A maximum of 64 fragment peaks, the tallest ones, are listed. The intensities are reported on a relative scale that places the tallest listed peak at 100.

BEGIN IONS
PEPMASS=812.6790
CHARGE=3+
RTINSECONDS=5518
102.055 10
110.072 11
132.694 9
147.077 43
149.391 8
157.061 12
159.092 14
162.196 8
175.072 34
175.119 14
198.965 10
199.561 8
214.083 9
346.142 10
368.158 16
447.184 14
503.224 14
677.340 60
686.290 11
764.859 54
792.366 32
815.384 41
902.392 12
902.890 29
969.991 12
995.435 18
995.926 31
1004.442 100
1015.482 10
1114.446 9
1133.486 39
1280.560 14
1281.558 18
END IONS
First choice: SSGNTWNNTGHFEPDDGTSAWR
ID confidence: 90%
PTMs: none
Share of listed intensity explained: 63%
Backbone bonds with an ion: 10 of 21
Neutral mass: 2435.015 Da
What each peak is: 1004.442 (y9); 677.340 (y6); 147.077 (a2); 1133.486 (y10); 175.072 (b2); 792.366 (y7); 1281.558 (y11 13C); 995.435 (y17^2); 175.119 (y1); 1280.560 (y11); 159.092 (immonium W); 447.184 (b5); 902.392 (y16^2); 157.061 (b2-H2O); 110.072 (immonium H); 102.055 (immonium E); 346.142 (b4); 214.083 (b3-H2O)

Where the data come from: The sample analysed here came from Homo sapiens. Sample details: material: cell line. How were the ions fragmented? By HCD.